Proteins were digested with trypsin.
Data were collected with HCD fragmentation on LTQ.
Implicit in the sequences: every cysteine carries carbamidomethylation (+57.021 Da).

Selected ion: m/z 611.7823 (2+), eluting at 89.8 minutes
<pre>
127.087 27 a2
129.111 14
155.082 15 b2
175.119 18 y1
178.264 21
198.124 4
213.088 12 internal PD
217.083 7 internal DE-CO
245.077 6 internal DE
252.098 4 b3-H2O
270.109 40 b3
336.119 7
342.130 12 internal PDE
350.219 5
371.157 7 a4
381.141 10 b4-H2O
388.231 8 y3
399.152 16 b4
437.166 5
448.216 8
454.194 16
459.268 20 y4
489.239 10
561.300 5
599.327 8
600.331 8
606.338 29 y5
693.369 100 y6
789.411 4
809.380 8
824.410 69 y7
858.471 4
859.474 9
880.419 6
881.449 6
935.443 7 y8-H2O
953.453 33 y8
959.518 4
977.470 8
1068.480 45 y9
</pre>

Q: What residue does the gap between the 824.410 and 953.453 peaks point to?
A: Gap 129.043: glutamate (E), residue mass 129.043.

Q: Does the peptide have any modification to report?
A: None to report.

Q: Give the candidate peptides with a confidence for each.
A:
1. GPDEMSFANVR	0.99

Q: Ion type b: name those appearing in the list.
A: b2, b3 and b4.

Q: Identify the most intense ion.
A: That peak, m/z 693.369, is y6: the last 6 residues (SFANVR), charge 1+.

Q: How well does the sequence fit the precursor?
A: Theoretical m/z = 611.7797, thus error = +4.3 ppm.